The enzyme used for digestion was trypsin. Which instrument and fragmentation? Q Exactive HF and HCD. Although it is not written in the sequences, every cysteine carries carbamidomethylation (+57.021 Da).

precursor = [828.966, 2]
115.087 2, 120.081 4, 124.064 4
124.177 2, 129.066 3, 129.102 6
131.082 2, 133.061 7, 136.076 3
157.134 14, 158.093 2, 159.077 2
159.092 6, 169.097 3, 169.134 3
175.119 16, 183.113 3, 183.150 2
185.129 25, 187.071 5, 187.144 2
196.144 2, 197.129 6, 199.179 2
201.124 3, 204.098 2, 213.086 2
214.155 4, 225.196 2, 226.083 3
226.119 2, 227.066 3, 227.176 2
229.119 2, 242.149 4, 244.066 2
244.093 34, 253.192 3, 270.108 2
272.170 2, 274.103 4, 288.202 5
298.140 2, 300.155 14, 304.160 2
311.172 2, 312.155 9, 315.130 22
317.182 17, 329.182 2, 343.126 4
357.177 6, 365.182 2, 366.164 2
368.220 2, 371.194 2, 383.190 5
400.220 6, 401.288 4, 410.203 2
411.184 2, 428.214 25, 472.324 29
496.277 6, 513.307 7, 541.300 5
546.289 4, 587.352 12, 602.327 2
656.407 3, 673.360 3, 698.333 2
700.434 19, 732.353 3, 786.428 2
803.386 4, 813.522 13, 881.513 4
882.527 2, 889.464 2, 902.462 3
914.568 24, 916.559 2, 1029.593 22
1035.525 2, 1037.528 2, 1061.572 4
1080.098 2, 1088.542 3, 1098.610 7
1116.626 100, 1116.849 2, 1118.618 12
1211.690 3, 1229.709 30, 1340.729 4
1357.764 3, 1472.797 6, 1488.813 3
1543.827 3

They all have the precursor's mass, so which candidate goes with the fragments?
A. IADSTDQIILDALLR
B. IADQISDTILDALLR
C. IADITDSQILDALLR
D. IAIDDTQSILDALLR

B, IADQISDTILDALLR.

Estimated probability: 99%
Marked peaks:
| m/z | ion |
|---|---|
| 157.134 | a2+ |
| 158.093 | y1-NH3+ |
| 159.077 | AD-CO internal |
| 175.119 | y1+ |
| 183.113 | IS-H2O internal |
| 185.129 | b2+ |
| 187.071 | AD internal |
| 199.179 | IL-CO internal |
| 201.124 | IS internal |
| 214.155 | QI-CO internal |
| 227.176 | IL internal |
| 229.119 | LD internal |
| 242.149 | QI internal |
| 244.093 | DQ internal |
| 288.202 | y2+ |
| 300.155 | b3+ |
| 311.172 | QIS-H2O internal |
| 315.130 | ADQ internal |
| 329.182 | QIS internal |
| 357.177 | DQI internal |
| 400.220 | a4+ |
| 401.288 | y3+ |
| 410.203 | b4-H2O+ |
| 411.184 | b4-NH3+ |
| 428.214 | b4+ |
| 472.324 | y4+ |
| 513.307 | a5+ |
| 541.300 | b5+ |
| 587.352 | y5+ |
| 700.434 | y6+ |
| 813.522 | y7+ |
| 914.568 | y8+ |
| 1029.593 | y9+ |
| 1098.610 | y10-H2O+ |
| 1116.626 | y10+ |
| 1211.690 | y11-H2O+ |
| 1229.709 | y11+ |
| 1357.764 | y12+ |
| 1472.797 | y13+ |
| 1543.827 | y14+ |